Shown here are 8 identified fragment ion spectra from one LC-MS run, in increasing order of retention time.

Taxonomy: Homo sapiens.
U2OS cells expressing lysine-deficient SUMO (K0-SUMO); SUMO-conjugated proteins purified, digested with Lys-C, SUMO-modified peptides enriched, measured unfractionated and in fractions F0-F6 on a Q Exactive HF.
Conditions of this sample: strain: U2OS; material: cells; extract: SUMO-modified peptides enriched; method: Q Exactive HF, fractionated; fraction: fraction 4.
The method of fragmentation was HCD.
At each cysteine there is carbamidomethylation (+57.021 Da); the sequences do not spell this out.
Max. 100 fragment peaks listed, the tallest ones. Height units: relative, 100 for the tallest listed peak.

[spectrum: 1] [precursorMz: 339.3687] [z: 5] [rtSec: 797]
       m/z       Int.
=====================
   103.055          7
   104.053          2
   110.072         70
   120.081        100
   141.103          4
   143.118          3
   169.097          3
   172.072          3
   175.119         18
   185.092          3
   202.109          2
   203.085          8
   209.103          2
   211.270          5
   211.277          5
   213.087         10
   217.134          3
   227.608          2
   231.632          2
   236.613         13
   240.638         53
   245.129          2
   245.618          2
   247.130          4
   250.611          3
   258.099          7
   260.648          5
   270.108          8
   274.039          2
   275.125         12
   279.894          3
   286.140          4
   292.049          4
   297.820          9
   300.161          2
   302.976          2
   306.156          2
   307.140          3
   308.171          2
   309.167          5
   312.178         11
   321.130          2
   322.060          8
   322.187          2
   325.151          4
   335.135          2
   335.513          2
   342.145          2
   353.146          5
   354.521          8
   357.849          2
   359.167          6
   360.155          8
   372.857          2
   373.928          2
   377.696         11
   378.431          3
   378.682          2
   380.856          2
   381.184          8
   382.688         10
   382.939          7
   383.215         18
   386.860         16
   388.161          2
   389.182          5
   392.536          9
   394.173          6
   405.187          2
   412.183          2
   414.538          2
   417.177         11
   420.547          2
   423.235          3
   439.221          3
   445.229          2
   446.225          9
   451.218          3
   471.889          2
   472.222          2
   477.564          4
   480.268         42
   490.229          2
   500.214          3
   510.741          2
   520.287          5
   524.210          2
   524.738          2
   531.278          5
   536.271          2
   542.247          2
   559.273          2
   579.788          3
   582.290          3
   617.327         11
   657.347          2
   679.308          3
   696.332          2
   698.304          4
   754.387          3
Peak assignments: 110.072: H immonium; 120.081: F immonium; 141.103: internal PA-CO; 169.097: internal PA; 172.072: internal NG; 175.119: y1; 185.092: internal PD-CO; 209.103: internal AH; 213.087: internal PD; 217.134: a2; 240.638: y4++; 245.129: b2; 247.130: internal HH-CO; 270.108: internal PDG; 275.125: internal HH; 297.820: y7+++; 306.156: internal HPA; 308.171: internal GLH; 309.167: y5++; 312.178: y2; 335.513: y8+++; 342.145: b3-H2O; 354.521: y9+++; 360.155: b3; 377.696: y6++; 383.215: y3; 389.182: a4; 392.536: y10+++; 405.187: b11+++; 412.183: internal HHH; 417.177: b4; 445.229: y12+++; 446.225: y7++; 480.268: y4; 500.214: b5-H2O; 531.278: y9++; 579.788: y10-NH3++; 617.327: y5; 754.387: y6
Top hit: FPDGTNGLHHHPAHR, 99%

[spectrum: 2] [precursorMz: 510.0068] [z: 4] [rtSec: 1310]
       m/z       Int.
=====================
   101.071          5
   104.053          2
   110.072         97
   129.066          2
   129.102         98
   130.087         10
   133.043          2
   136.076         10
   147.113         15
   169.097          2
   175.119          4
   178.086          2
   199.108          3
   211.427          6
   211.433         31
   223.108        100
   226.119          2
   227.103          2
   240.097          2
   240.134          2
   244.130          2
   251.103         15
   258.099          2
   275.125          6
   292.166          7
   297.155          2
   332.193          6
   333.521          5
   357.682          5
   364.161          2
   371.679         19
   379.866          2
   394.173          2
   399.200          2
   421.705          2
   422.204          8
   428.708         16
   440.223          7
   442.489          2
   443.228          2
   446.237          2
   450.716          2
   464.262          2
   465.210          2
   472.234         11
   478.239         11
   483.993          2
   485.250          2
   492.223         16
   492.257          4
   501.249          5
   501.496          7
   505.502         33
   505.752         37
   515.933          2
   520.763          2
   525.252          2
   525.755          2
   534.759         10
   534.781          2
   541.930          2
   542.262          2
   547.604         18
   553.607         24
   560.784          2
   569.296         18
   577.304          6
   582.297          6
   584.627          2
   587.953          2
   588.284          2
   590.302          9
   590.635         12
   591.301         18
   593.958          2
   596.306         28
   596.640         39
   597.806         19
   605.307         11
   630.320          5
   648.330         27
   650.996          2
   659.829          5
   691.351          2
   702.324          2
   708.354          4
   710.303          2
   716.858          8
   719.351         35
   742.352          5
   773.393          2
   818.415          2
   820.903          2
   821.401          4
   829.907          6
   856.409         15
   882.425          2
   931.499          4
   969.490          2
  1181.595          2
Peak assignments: 101.071: Q immonium; 110.072: H immonium; 129.102: y1-H2O; 130.087: y1-NH3; 133.043: C(cam) immonium; 136.076: Y immonium; 147.113: y1; 169.097: internal PA; 199.108: internal PE-CO; 223.108: a2; 226.119: internal GPA; 227.103: internal PE; 251.103: b2; 292.166: internal YK; 332.193: y3; 364.161: internal PEH; 371.679: b6++; 379.866: y10+++; 422.204: b7++; 428.708: y7++; 440.223: b12+++; 450.716: b8++; 465.210: internal PEHT; 478.239: b13+++; 485.250: y8++; 492.223: y4; 492.257: internal KPEH; 505.502: parent-H2O++++; 505.752: parent-NH3++++; 515.933: b14+++; 525.755: b10-H2O++; 534.759: b10++; 553.607: y15+++; 560.784: y10-NH3++; 569.296: y10++; 582.297: b11-H2O++; 588.284: b16+++; 591.301: b11++; 596.306: y16+++; 596.640: y16+++ M+1; 597.806: y11++; 605.307: y5; 648.330: y12++; 659.829: b12++; 702.324: y6-NH3; 716.858: b13++; 719.351: y6; 742.352: b6; 773.393: b14++; 820.903: y15-H2O++; 821.401: y15-NH3++; 829.907: y15++; 856.409: y7; 969.490: y8; 1181.595: b11
Top hit: SYKPEHTGPALHNLCGQK, 99%

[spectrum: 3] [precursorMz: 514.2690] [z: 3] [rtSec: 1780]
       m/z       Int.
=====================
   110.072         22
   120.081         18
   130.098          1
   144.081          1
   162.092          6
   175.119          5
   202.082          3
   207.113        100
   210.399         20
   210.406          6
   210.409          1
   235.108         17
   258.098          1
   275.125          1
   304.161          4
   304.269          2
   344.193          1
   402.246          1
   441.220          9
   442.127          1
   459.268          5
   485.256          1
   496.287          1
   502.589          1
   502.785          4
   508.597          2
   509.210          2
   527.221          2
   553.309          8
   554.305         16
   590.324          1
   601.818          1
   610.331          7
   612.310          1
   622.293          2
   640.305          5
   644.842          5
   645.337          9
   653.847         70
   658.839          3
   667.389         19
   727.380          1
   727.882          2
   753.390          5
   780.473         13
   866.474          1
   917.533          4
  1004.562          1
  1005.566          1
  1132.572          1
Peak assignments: 110.072: H immonium; 120.081: F immonium; 175.119: y1; 202.082: internal SN; 207.113: a2; 235.108: b2; 304.161: y2; 441.220: y3; 459.268: y7++; 485.256: y12+++; 502.785: y8++; 508.597: parent-NH3+++; 553.309: y9++; 554.305: y4; 601.818: y10-NH3++; 610.331: y10++; 644.842: y11-H2O++; 645.337: y11-NH3++; 653.847: y11++; 667.389: y5; 727.380: y12++; 780.473: y6; 917.533: y7; 1004.562: y8
Top hit: SFSNTSHLIIHER, 99%

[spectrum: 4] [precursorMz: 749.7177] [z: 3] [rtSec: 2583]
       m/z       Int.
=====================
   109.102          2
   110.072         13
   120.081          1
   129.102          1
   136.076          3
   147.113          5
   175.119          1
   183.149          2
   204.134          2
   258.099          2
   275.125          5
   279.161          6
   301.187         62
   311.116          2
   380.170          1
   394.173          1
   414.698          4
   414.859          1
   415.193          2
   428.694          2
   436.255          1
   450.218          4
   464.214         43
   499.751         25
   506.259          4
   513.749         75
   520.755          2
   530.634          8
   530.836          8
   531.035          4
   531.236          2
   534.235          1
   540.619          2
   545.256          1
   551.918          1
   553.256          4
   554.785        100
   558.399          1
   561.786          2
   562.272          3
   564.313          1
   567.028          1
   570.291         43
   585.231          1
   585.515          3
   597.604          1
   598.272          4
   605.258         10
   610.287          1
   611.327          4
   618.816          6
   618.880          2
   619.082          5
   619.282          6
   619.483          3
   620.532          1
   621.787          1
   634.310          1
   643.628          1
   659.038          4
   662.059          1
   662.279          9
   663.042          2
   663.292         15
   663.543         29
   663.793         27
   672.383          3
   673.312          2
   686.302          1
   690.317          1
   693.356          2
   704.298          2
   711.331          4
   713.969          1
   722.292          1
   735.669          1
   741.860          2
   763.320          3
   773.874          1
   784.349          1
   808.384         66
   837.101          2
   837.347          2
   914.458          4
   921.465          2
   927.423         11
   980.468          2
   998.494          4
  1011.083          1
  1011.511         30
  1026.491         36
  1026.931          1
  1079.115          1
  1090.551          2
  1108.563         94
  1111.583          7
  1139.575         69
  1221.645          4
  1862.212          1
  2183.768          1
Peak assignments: 110.072: H immonium; 129.102: y1-H2O; 147.113: y1; 204.134: y2; 275.125: internal HH; 301.187: y3; 380.170: b7++; 428.694: b8++; 436.255: internal PPLQ; 464.214: b9++; 506.259: y9++; 513.749: b10++; 545.256: y5; 554.785: y10++; 564.313: internal PPLQQ; 570.291: b11++; 605.258: b5; 611.327: y11++; 618.816: b12++; 662.279: b6; 673.312: y6; 693.356: internal PPLQQE; 711.331: internal PLQQED; 784.349: y7-NH3; 914.458: y8; 927.423: b9; 998.494: a10; 1011.511: y9; 1026.491: b10; 1090.551: y10-H2O; 1108.563: y10; 1111.583: a11; 1139.575: b11; 1221.645: y11
Top hit: SGWHHGPPAVLPPLQQEDPGK, 99%

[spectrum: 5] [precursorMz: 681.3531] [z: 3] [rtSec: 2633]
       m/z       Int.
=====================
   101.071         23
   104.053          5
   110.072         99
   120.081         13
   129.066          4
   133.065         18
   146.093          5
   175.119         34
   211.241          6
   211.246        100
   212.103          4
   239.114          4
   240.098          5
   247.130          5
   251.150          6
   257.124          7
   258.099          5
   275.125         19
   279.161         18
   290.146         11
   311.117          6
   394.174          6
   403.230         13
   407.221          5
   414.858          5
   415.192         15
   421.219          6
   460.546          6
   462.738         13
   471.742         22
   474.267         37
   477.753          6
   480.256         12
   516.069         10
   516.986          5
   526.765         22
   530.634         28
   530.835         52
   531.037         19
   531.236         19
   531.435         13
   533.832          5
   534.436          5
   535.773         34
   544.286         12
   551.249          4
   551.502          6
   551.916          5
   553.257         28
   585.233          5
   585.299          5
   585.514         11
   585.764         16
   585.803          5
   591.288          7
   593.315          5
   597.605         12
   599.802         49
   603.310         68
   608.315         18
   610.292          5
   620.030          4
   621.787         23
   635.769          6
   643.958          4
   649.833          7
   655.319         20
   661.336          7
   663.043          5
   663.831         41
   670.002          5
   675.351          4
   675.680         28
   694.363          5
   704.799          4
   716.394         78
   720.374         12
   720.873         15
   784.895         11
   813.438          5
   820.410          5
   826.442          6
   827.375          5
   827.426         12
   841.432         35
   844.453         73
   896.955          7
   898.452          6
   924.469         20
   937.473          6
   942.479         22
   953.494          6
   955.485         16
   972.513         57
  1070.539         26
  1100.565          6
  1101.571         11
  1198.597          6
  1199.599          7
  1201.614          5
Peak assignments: 101.071: Q immonium; 110.072: H immonium; 120.081: F immonium; 175.119: y1; 251.150: b2; 257.124: internal QQ; 290.146: y2; 403.230: y3; 421.219: b7++; 462.738: b8-H2O++; 471.742: b8++; 474.267: y4; 477.753: y8-H2O++; 526.765: b9-H2O++; 535.773: b9++; 585.299: y5-H2O; 591.288: b10-NH3++; 593.315: b5; 599.802: b10++; 603.310: y5; 655.319: b11-NH3++; 663.831: b11++; 675.351: parent-H2O+++; 675.680: parent-NH3+++; 694.363: b6; 716.394: y6; 720.374: b12++; 720.873: b12++ M+1; 784.895: b13++; 813.438: a7; 820.410: b14++; 826.442: y7-H2O; 827.426: y7-NH3; 841.432: b7; 844.453: y7; 924.469: b8-H2O; 942.479: b8; 955.485: y8-NH3; 972.513: y8; 1070.539: b9; 1100.565: y9; 1198.597: b10; 1199.599: b10 M+1; 1201.614: y10
Top hit: HLRADTFTQQQLEALDR, 99%

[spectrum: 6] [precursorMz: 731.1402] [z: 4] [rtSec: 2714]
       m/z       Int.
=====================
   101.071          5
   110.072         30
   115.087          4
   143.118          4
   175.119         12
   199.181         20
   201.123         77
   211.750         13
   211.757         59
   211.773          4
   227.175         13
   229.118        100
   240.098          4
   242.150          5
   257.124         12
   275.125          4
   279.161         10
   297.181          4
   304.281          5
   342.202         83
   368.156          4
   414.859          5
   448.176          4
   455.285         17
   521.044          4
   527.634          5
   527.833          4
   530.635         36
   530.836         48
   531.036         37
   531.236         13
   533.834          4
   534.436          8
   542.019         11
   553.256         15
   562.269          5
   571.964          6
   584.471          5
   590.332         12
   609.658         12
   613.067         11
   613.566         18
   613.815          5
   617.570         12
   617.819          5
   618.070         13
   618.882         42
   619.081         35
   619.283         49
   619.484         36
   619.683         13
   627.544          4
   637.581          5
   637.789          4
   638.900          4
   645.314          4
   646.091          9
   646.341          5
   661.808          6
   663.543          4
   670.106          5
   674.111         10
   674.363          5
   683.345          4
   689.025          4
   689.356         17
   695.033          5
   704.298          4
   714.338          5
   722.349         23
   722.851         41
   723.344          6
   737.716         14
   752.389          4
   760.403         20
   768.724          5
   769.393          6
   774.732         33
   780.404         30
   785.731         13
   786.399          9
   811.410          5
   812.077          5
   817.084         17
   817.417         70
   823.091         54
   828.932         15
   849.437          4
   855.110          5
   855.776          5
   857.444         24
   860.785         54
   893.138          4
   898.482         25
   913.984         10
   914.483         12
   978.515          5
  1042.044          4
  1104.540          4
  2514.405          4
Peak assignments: 101.071: Q immonium; 110.072: H immonium; 175.119: y1; 201.123: a2; 229.118: b2; 342.202: b3; 455.285: b4; 571.964: y17+++; 590.332: y11++; 609.658: y18+++; 646.341: y12-NH3++; 674.111: y25++++; 674.363: y25++++ M+1; 695.033: y20+++; 737.716: y21+++; 760.403: y15++; 780.404: y22+++; 823.091: y23+++; 828.932: y16++; 857.444: y17++; 860.785: y24+++; 898.482: y25+++; 913.984: y18++; 914.483: y18++ M+1; 1042.044: y20++
Top hit: DILLQQQQQLGHGGPEAAPRAPQALER, 99%

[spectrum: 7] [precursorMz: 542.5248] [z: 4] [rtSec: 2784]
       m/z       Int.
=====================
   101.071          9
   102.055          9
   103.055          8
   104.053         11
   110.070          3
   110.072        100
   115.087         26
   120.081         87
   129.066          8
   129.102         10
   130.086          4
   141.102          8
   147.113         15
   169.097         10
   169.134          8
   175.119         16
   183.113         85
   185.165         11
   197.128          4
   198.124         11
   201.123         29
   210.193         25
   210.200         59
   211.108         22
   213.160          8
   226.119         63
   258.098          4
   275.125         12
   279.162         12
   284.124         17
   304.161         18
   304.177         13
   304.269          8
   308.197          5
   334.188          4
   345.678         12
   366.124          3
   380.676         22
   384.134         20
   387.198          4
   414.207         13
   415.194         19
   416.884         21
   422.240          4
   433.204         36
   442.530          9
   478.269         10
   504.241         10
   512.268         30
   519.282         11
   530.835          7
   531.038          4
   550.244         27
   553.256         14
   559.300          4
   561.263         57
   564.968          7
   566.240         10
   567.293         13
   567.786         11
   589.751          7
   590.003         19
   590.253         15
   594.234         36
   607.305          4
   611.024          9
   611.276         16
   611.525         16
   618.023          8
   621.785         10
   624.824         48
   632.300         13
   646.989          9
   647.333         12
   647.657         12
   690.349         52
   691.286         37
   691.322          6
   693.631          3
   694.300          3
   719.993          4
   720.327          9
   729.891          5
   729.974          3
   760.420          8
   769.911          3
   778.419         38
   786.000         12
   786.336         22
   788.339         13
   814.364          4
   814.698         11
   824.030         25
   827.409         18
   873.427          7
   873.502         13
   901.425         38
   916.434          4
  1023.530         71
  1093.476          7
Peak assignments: 101.071: Q immonium; 102.055: a1; 104.053: M immonium; 110.072: H immonium; 129.102: y1-H2O; 130.086: y1-NH3; 147.113: y1; 201.123: a2; 211.108: b2-H2O; 308.197: internal PPL; 334.188: internal PVH; 345.678: y6++; 384.134: internal DMH; 414.207: y7++; 416.884: y11+++; 422.240: internal PQPV; 478.269: y4; 512.268: y9++; 519.282: y14+++; 559.300: internal PQPVH; 564.968: y15+++; 567.293: y10-H2O++; 567.786: y10-NH3++; 594.234: b5-H2O; 624.824: y11++; 646.989: y17+++; 690.349: y6; 691.286: b6-H2O; 729.891: y13++; 769.911: y14-NH3++; 778.419: y14++; 788.339: b7-H2O; 827.409: y7; 901.425: b8-H2O; 1023.530: y9
Top hit: EVDMHPPLPQPVHPDVTMK, 99%

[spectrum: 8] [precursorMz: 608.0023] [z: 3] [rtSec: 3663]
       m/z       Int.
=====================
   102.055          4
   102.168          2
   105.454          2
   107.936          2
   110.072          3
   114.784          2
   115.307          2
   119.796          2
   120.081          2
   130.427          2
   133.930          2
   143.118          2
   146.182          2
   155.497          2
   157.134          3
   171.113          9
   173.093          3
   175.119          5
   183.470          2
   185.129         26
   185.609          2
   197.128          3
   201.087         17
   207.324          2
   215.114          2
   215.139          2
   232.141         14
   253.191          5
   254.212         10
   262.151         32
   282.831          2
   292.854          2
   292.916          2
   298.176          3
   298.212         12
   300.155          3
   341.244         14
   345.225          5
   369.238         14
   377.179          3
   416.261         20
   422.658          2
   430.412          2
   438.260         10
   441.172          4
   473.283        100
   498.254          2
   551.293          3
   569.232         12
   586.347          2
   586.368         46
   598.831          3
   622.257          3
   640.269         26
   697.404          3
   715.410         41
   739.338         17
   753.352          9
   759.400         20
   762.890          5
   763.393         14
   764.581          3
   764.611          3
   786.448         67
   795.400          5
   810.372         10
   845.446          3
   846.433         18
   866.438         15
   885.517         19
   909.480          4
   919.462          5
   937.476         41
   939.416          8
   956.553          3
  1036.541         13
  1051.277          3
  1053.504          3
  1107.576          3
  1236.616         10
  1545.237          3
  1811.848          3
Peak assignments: 102.055: E immonium; 143.118: internal AV-CO; 157.134: a2; 171.113: internal AV; 173.093: internal AE-CO; 175.119: y1; 185.129: b2; 201.087: internal AE; 215.114: y2-NH3; 232.141: y2; 298.212: b3; 300.155: internal VAE; 345.225: y3; 416.261: y4; 441.172: internal PGGGGD; 473.283: y5; 586.368: y6; 697.404: y7-H2O; 715.410: y7; 762.890: y18++; 786.448: y8; 795.400: b10; 846.433: y20-NH3++; 866.438: b11; 885.517: y9; 909.480: a12; 919.462: b12-H2O; 937.476: b12; 956.553: y10; 1036.541: b13; 1107.576: b14; 1236.616: b15
Top hit: LALPGGGGDGAAVAEIGALGR, 99%